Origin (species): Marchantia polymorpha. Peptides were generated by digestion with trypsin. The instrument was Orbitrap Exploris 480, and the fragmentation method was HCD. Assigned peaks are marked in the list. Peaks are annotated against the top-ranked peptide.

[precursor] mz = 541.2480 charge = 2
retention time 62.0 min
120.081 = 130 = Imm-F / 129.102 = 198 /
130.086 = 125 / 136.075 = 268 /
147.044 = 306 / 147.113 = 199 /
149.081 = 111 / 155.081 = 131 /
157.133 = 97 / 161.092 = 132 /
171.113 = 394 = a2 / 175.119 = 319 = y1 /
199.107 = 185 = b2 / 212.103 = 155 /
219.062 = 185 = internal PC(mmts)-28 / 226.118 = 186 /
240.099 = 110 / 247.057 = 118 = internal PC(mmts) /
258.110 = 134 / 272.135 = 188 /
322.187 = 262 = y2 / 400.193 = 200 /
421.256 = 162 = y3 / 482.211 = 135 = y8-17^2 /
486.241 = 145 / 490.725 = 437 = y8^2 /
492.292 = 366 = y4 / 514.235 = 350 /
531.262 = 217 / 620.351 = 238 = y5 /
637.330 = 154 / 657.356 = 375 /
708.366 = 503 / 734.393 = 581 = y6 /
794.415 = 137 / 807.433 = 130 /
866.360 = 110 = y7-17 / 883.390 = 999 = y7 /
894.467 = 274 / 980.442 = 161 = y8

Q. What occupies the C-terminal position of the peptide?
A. That is arginine (R).

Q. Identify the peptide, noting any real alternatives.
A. {"TPC(mmts)NQAVFR": "99%"}